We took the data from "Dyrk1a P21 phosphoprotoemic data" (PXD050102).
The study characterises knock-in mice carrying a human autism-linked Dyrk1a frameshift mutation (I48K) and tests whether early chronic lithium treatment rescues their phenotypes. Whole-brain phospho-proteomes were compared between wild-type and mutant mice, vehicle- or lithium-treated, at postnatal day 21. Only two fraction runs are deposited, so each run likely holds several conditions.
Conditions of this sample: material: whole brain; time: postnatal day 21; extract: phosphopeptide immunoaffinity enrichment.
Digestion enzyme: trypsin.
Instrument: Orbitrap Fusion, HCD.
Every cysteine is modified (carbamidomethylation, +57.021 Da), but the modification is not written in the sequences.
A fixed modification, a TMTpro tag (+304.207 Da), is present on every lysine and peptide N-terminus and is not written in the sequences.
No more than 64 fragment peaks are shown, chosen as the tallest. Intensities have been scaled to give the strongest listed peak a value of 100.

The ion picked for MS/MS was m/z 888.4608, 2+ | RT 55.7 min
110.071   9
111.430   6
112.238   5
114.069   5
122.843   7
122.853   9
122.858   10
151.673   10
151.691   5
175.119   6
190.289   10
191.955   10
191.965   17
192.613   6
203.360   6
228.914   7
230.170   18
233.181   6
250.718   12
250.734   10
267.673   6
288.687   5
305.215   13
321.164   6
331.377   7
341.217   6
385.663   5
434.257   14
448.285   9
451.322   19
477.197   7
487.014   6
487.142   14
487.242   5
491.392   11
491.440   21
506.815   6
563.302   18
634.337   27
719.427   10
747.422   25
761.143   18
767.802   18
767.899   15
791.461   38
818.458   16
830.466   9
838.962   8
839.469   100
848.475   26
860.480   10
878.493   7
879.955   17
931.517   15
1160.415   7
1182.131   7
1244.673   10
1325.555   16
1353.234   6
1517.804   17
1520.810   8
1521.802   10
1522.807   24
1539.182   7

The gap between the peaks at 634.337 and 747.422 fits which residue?
Difference 113.085, in line with leucine or isoleucine (L/I) (residue mass 113.084).

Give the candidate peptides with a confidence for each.
  EEAIAS(ph)PNEK - 0.99

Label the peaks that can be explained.
305.215 whole tag
434.257 b(1)
451.322 y(1)
563.302 b(2)
634.337 b(3)
719.427 a(4)
747.422 b(4)
791.461 y(4)
818.458 b(5)
839.469 prec-H3PO4++
860.480 y(5)-H3PO4
931.517 y(6)-H3PO4
1244.673 y(9)-H3PO4

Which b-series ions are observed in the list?
b1, b2, b3, b4 and b5.

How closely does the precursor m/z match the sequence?
That is an error of +4.0 ppm, since the calculated m/z is 888.4572.

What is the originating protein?
Rho GTPase-activating protein 31 (Arhgap31, A6X8Z5), residues 824 to 833.

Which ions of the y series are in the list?
y1 and y4.